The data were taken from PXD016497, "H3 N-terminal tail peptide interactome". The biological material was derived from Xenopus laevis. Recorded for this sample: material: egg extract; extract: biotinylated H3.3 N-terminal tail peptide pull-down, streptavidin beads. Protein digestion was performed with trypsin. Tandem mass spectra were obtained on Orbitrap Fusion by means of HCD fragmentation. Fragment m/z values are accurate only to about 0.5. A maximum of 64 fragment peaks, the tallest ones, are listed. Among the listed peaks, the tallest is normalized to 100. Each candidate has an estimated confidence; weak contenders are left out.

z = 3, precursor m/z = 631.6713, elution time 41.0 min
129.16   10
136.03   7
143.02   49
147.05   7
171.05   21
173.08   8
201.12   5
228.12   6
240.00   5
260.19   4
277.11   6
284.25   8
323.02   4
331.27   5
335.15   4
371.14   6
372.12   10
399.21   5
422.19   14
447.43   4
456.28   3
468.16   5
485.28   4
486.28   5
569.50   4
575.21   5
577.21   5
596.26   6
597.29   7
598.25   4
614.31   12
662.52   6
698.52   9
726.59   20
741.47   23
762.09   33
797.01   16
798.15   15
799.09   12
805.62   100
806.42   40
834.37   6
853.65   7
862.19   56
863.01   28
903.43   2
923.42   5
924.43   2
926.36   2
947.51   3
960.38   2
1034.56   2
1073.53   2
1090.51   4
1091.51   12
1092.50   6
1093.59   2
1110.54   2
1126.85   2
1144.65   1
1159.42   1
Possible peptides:
- GILSAANRLEAAEMYRK (0.99)
Molecular formula: C81H137N25O25S | Mass error: -0.9 ppm | Cleavages seen: 8 of 16 | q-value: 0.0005 | Species: Xenopus laevis | Neutral mass: 1891.992 Da | Stretches of unproven order: G1-I2, A6-R8, L9-A11, A12-E13, M14-R16
Peak identities: 147.05 is y1, 597.29 is y4, 399.21 is y6^2, 1110.54 is y9, 726.59 is y12^2, 762.09 is y13^2, 805.62 is y14^2, 862.19 is y15^2, 171.05 is b2, 284.25 is b3, 371.14 is b4, 129.16 is y1-H2O, 143.02 is a2, 136.03 is immonium Y